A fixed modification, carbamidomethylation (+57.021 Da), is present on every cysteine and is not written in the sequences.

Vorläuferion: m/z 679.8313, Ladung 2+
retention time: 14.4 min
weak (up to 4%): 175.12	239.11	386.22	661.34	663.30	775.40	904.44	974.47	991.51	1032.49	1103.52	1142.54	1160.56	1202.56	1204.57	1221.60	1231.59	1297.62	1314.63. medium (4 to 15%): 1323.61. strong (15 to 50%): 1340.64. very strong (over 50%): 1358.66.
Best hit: HTENTFSRPGGR [0.90]
Molecular formula: C56H87N21O19
Precursor error: -0.5 ppm
Intensity explained: 69%
Bond coverage: 5 of 11
From protein: Caldesmon (CALD1, Q05682)
Species: Homo sapiens
Observed mass: 1357.648 Da
Stretches of unproven order: N4-R8, P9-G11
Identified fragments:
- y1, 175.12
- b2, 239.11
- y4, 386.22
- y9, 991.51
- y10-NH3, 1103.52
- y11-NH3, 1204.57
- y11, 1221.60
- precursor, 1358.66
Likely co-fragmented peptide: KAQQELEEQTR, 2+, precursor 680.35. Ions: y6 775.40, y7 904.44, y9 1160.56, y10 1231.59

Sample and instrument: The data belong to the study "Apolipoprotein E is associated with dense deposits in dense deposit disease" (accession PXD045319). The sample is from Homo sapiens. Sample details: material: laser-microdissected glomeruli (FFPE kidney biopsy); clinical group: C3 glomerulonephritis. The enzyme used for digestion was trypsin.